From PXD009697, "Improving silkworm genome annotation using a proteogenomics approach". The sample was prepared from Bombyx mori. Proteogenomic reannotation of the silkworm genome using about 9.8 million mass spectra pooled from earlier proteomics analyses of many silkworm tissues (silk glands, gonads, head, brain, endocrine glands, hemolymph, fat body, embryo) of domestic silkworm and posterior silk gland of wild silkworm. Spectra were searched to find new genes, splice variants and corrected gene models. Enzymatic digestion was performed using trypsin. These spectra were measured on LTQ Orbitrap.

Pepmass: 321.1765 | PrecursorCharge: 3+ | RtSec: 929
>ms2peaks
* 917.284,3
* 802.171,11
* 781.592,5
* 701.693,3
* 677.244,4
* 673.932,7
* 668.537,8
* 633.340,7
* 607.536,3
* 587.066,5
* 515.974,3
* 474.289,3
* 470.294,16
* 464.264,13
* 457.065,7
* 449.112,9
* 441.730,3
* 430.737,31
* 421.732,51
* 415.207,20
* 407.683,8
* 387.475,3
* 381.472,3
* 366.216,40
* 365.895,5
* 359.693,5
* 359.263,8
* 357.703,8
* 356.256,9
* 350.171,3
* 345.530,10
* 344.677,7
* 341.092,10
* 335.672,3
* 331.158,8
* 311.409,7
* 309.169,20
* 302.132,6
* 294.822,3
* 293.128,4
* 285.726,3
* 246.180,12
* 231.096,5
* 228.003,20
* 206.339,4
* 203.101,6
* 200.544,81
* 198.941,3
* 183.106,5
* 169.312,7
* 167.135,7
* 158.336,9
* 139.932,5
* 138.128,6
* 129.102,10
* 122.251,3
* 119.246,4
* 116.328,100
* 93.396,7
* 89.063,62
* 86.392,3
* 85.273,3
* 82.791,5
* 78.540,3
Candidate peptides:
  TEKEDLVK	0.95
PTMs: none
Elemental formula: C41H72N10O16
Calculated monoisotopic mass: 960.5128 Da
Matched intensity: 24%
Cleavages seen: 5 of 7
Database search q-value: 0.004
Observed mass: 960.508 Da
Stretches of unproven order: K3-E4, V7-K8
Peaks accounted for: 129.102 -> y1-H2O; 203.101 -> a2; 231.096 -> b2; 246.180 -> y2; 293.128 -> b5-H2O^2; 302.132 -> b5^2; 357.703 -> y6-NH3^2; 359.263 -> y3; 366.216 -> y6^2; 421.732 -> y7-H2O^2; 430.737 -> y7^2; 474.289 -> y4